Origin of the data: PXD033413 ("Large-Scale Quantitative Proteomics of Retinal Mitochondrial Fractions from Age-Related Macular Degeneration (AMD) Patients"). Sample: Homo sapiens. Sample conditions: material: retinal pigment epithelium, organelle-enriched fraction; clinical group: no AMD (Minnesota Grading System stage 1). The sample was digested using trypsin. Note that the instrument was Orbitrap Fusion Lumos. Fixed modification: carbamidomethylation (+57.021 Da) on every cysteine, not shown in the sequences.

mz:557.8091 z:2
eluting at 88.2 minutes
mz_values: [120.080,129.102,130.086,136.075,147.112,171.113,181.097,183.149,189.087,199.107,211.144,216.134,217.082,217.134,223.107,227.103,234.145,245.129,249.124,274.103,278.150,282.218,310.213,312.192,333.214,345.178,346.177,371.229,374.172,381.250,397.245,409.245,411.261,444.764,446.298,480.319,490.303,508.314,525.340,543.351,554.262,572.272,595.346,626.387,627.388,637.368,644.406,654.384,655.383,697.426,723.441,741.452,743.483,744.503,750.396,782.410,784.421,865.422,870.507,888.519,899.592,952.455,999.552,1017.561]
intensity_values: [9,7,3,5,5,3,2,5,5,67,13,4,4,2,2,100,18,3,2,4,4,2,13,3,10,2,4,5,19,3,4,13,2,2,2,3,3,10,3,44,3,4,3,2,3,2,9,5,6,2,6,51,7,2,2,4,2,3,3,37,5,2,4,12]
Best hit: PEFPTPLVSK
Reliability: 99%
Alternatives: -
Formula: C53H83N11O15 | Intensity explained: 84% | Protein: Inward rectifier potassium channel 13 (KCNJ13, O60928) | Taxon: Homo sapiens | Peptide ends: one end was not made by the enzyme | Stretches of unproven order: P4-T5
Identified fragments: immonium F at 120.080 | y1-H2O at 129.102 | y1-NH3 at 130.086 | y1 at 147.112 | internal-PL-CO at 183.149 | a2 at 199.107 | internal-PL at 211.144 | y2-H2O at 216.134 | internal-FP-CO at 217.134 | b2 at 227.103 | y2 at 234.145 | internal-FP at 245.129 | internal-PLV at 310.213 | internal-TPL at 312.192 | y3 at 333.214 | a3 at 346.177 | y7++ at 371.229 | b3 at 374.172 | internal-PLVS at 397.245 | internal-PTPL at 409.245 | internal-TPLV at 411.261 | y8++ at 444.764 | y4 at 446.298 | internal-PTPLV at 508.314 | y5-H2O at 525.340 | y5 at 543.351 | b5-H2O at 554.262 | b5 at 572.272 | internal-PTPLVS at 595.346 | y6-H2O at 626.387 | y7-H2O at 723.441 | y7 at 741.452 | b7 at 782.410 | y8-H2O at 870.507 | y8 at 888.519 | y9-H2O at 999.552 | y9 at 1017.561